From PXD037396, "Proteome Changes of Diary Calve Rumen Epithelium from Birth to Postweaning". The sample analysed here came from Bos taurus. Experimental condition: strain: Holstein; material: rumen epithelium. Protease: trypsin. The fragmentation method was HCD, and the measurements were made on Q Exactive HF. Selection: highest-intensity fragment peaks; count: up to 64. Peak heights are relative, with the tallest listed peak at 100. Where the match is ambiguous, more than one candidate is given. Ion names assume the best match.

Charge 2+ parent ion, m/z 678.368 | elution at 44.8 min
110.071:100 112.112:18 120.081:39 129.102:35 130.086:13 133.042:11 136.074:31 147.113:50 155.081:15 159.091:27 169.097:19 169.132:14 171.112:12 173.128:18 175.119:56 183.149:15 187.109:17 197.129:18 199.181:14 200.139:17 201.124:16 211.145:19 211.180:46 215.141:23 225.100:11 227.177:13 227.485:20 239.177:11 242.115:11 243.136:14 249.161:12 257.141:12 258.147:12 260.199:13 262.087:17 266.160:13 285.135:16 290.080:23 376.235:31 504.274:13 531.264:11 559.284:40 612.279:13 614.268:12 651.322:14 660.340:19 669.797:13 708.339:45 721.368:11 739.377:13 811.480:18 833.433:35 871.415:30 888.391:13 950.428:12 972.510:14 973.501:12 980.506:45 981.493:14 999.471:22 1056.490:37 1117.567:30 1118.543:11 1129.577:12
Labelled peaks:
147.11,y1
504.27,y5
833.43,y8
980.51,y9
1117.57,y10
559.28,y10²⁺
239.18,b2
376.24,b3
739.38,b6
129.10,y1-H2O
130.09,y1-NH3
721.37,b6-H2O
211.18,a2
110.07,immonium H
120.08,immonium F
Candidates, best first:
- (+26.02)-VLHFSEIAANTK, probability 80%
- another sequence or form, probability 20%